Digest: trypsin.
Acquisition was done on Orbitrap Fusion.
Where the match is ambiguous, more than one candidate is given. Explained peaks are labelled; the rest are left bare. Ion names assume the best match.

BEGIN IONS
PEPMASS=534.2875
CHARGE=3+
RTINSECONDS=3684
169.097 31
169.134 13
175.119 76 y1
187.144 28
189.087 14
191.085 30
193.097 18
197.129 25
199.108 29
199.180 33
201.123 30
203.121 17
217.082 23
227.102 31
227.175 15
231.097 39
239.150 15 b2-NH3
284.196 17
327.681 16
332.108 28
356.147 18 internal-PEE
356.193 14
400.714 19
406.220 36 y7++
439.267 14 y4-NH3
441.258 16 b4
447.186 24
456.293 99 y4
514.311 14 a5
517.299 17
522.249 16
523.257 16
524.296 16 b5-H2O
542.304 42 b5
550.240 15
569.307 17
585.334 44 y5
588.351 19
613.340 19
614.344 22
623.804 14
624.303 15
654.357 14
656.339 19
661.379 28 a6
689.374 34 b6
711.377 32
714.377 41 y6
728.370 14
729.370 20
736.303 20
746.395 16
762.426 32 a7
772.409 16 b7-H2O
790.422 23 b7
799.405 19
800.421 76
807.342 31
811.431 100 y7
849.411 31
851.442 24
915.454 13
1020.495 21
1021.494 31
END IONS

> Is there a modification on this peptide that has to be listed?
No reportable modification.

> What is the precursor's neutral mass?
1599.841 Da, the result of (m/z minus 1.00728) times 3.

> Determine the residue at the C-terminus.
Arginine, written R.

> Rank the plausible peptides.
VRGQTFTPEEPLAR
Certainty: very strong, 99%

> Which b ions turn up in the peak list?
b4, b5, b6 and b7.

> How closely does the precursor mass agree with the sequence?
The m/z calculates to 534.2862, so the error is +2.3 ppm.

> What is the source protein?
Transcriptional regulator, LuxR family/sensory box protein (SPO1346, Q5LTR7, Ruegeria pomeroyi), residues 107 to 120.

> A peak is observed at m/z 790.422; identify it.
The ion observed at m/z 790.422 is b7. It represents the first 7 residues (VRGQTFT), charge 1+.